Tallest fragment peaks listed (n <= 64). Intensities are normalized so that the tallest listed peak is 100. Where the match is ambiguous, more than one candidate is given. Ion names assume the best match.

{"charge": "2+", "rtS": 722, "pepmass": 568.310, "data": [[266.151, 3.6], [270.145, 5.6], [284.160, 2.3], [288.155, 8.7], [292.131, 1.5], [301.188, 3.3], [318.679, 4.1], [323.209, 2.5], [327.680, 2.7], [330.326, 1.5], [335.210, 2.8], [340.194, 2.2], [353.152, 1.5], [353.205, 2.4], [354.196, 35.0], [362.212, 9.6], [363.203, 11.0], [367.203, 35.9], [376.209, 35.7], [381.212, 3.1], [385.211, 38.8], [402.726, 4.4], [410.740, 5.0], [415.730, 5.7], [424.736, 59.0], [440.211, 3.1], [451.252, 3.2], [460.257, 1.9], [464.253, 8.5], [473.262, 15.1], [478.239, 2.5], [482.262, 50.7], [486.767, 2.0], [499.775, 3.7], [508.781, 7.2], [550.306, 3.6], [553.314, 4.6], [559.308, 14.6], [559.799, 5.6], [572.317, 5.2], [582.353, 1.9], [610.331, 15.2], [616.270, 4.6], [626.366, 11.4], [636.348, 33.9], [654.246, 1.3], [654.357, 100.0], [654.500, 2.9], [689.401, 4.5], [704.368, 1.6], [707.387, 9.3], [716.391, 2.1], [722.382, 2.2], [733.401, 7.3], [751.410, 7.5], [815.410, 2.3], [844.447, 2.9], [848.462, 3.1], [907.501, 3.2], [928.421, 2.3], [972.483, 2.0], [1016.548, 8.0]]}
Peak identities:
y3 +PAT: 288.155
y4 +P: 385.211
y5 +P: 482.262
y9: 907.501
b5: 553.314
b6 +T: 654.357
b6++: 327.680
b7 +P: 751.410
b7++: 376.209
b8 +P: 848.462
b8++: 424.736
b9++ +P: 473.262
b10 +A: 1016.548
b10++: 508.781
y3-H2O: 270.145
y5-H2O: 464.253
b6-H2O: 636.348
b6-H2O++: 318.679
b7-H2O: 733.401
b8-H2O++: 415.730
b10-H2O++: 499.775
a6: 626.366
precursor-H2O++: 559.308
precursor-NH3++: 559.799
PPA internal: 266.151
PPPA internal: 363.203
Shortlist:
1. VERAPTPPPAT 40%
2. VERPATPPPAT 35%
3. another sequence or form 25%
Two adjacent residues could be the other way round.

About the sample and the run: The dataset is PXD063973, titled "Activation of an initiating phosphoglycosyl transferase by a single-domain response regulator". Sample from Myxococcus xanthus DK 1622. Experimental condition: strain: DK1622 background; material: cells. Digested with trypsin. The peptide ions were fragmented by HCD; the mass spectrometer was Orbitrap Exploris 480.